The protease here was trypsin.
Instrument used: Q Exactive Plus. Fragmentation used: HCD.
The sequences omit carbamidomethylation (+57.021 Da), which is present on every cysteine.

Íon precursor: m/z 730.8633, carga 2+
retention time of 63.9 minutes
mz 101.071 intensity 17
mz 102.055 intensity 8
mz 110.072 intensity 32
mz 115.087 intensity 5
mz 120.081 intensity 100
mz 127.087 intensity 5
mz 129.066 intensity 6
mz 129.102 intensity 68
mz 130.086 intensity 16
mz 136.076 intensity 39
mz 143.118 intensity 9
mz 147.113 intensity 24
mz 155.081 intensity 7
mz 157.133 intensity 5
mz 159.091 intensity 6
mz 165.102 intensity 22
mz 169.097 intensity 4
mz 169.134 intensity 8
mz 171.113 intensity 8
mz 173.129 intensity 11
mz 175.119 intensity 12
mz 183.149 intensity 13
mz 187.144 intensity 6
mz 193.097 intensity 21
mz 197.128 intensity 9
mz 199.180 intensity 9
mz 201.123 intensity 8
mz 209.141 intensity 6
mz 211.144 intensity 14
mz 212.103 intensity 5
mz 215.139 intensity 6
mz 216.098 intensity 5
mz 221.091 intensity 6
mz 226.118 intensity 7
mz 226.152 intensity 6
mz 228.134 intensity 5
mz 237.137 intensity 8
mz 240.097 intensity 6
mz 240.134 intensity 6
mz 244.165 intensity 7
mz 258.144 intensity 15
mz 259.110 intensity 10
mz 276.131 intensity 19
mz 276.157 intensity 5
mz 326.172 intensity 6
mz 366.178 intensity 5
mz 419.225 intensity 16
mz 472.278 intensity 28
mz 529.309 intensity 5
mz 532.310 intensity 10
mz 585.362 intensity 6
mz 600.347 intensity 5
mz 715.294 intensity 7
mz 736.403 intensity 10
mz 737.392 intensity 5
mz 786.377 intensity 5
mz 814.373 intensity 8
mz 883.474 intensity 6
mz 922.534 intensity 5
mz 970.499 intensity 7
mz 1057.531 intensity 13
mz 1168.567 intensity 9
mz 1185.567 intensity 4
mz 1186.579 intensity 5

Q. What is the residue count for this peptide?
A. 13 residues long.

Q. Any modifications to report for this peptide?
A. None.

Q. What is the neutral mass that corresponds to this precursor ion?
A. Evaluating 2 × (m/z − 1.00728) gives 1459.712 Da.

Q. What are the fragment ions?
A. y1 147.113 | y4 419.225 | y5 532.310 | y7 736.403 | y8 883.474 | y9 970.499 | y10 1057.531 | b2 276.131 | y1-H2O 129.102 | y1-NH3 130.086 | y2-NH3 258.144 | y11-NH3 1168.567 | b2-NH3 259.110 | Q immonium 101.071 | F immonium 120.081

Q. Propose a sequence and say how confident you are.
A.
* FQQSSFGFLGSQK [confident]

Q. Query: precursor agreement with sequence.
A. Computed m/z 730.8621, giving +1.7 ppm error.